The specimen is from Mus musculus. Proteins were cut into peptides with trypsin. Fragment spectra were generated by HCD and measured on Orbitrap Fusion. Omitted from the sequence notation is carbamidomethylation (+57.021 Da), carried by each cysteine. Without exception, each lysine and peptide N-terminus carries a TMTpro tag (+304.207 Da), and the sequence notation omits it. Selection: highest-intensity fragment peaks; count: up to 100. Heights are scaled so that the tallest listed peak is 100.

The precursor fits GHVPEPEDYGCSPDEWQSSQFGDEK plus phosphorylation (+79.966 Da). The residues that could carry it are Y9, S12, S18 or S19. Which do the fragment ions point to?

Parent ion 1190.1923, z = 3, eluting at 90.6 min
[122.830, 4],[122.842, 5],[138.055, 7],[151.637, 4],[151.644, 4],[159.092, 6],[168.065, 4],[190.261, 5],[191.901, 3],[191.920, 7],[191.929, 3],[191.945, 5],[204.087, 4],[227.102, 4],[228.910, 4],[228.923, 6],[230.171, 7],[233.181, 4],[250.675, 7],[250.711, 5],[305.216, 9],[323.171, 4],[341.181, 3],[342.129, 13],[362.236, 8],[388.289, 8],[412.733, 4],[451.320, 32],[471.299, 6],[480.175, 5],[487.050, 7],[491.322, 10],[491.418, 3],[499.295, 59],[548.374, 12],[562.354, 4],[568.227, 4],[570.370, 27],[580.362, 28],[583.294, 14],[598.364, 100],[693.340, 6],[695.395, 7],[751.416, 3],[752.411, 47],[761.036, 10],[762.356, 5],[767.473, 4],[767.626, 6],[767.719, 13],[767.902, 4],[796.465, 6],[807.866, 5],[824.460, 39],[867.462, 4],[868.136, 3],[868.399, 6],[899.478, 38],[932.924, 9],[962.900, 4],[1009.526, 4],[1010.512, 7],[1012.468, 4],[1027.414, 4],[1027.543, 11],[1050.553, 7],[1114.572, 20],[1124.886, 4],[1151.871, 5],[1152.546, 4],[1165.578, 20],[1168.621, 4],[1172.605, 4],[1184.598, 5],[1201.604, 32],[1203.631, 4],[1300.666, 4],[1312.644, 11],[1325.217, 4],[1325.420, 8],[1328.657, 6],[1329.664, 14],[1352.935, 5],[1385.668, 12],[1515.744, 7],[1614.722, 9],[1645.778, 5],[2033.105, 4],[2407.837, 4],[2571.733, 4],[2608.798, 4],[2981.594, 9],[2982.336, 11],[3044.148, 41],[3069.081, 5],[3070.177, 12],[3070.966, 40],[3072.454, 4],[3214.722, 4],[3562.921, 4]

Localization to S12 is in line with b10++ at 693.340, b9+ at 1328.657 and b10+ at 1385.668; localization to Y9 is not. Evidence: y8+ at 1201.604, y9+ at 1329.664 and y10+ at 1515.744. Fits S12. Does not fit S18. Checked against y7+ at 1114.572, y8+ at 1201.604 and y9+ at 1329.664: S12 fits, no fit for S19. The site is S12, that is, GHVPEPEDYGCS[+79.9663]PDEWQSSQFGDEK.

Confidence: confident
Identified fragments:
* 598.364 = b3+
* 499.295 = b2+
* 752.411 = y4+
* 824.460 = b5+
* 899.478 = y5+
* 1201.604 = y8+
* 451.320 = y1+
* 580.362 = y2+
* 570.370 = a3+
* 1114.572 = y7+
* 1165.578 = b8+
* 583.294 = b8++
* 1329.664 = y9+
* 342.129 = PED internal
* 1385.668 = b10+
* 1027.543 = y6+
* 1312.644 = y9-NH3+
* 305.216 = cleaved tag
* 1614.722 = b12-H3PO4+
* 362.236 = b1+
* 1515.744 = y10+
* 695.395 = y3+
* 1050.553 = b7+
* 1010.512 = y6-NH3+
* 471.299 = a2+
* 796.465 = a5+
* 159.092 = imm. W
* 693.340 = b10++
* 1328.657 = b9+
* 807.866 = b12-H3PO4++
* 227.102 = PE internal
* 1009.526 = y6-H2O+
* 962.900 = b14++
* 562.354 = y2-H2O+
* 1027.414 = b15++
* 412.733 = b5++
* 568.227 = PEPED internal